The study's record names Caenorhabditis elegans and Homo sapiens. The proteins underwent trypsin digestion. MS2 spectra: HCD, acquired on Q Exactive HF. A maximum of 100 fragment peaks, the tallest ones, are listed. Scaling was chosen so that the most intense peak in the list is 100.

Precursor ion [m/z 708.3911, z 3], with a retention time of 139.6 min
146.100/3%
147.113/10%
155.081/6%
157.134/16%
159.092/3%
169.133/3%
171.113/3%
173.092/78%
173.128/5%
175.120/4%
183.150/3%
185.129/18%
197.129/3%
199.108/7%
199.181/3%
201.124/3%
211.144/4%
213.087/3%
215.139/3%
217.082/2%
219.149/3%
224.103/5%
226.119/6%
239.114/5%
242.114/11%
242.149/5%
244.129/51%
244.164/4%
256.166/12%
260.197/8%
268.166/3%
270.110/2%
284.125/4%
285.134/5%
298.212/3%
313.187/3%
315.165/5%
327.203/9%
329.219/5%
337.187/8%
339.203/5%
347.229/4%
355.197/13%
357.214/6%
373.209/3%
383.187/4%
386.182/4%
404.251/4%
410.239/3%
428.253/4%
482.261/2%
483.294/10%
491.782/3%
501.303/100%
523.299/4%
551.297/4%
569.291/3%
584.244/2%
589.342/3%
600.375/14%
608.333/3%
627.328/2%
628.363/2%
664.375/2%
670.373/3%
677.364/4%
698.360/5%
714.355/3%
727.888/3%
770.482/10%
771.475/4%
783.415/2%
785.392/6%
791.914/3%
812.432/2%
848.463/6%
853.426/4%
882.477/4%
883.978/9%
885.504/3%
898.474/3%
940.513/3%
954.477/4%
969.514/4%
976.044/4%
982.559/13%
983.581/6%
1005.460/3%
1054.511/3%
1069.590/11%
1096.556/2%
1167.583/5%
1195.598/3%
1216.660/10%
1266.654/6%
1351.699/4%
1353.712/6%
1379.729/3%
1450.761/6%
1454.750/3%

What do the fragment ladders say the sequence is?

The precursor has m/z 708.3911 and charge 3+, which gives a neutral mass of 2122.151 Da.

With water plus a proton (19.018) as the starting point, the y ladder from the C-terminus reads:
y1 147.113: +128.095 = K
y2 260.197: +113.084 = L/I
y3 347.229: +87.032 = S
y4 404.251: +57.022 = G
y5 501.303: +97.052 = P
y6 600.375: +99.072 = V
y8 770.482: +170.107 = a gap that fits A + V, or G + L/I (order open)
y9 885.504: +115.022 = D
y10 982.559: +97.055 = P
y11 1069.590: +87.031 = S
y12 1216.660: +147.070 = F
y13 1353.712: +137.052 = H
Step from the final y ion to the whole peptide (MH+): 769.45 = an unassigned stretch

b ladder, read from the N-terminal end, beginning with a proton (1.007):
b2 173.092: +172.085 = a gap that fits A + T (order open)
b3 244.129: +71.037 = A
b4 357.214: +113.085 = L/I
b5 428.253: +71.039 = A

Joining the ladders at b 428.253 and y 1353.712: 342.20 = an unassigned stretch

So far the sequence reads (172.085 Da)ALA(342.20 Da)HFSPD(170.107 Da)VPGSLK, with masses in place of the unread parts. Read L as L or I.

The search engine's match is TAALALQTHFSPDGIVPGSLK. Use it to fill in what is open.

TA accounts for the 172.085 gap (calc. 172.085).
LQT accounts for the 342.20 gap (calc. 342.190).
GI accounts for the 170.107 gap (calc. 170.106).
The peptide's calculated mass is 2122.142 Da.

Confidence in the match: 0.99
Assignments: 147.113 is y1, 260.197 is y2, 347.229 is y3, 404.251 is y4, 501.303 is y5, 600.375 is y6, 770.482 is y8, 885.504 is y9, 982.559 is y10, 491.782 is y10 2+, 1069.590 is y11, 1216.660 is y12, 1353.712 is y13, 677.364 is y13 2+, 727.888 is y14 2+, 791.914 is y15 2+, 848.463 is y16 2+, 883.978 is y17 2+, 940.513 is y18 2+, 976.044 is y19 2+, 173.092 is b2, 244.129 is b3, 357.214 is b4, 428.253 is b5, 329.219 is y3-H2O, 483.294 is y5-H2O, 242.149 is y5-H2O 2+, 155.081 is b2-H2O, 226.119 is b3-H2O, 339.203 is b4-H2O, 410.239 is b5-H2O, 157.134 is int(AL-CO), 169.133 is int(VP-CO), 171.113 is int(GI), 173.128 is int(SL-CO), 185.129 is int(AL), 197.129 is int(VP), 201.124 is int(SL), 213.087 is int(PD), 224.103 is int(PGS-H2O), 239.114 is int(TH), 242.114 is int(PGS), 256.166 is int(AAL), 270.110 is int(PDG), 285.134 is int(HF), 298.212 is int(LAL), 313.187 is int(ALQ), 327.203 is int(AALA), 355.197 is int(PGSL), 386.182 is int(THF), 482.261 is int(PDGIV)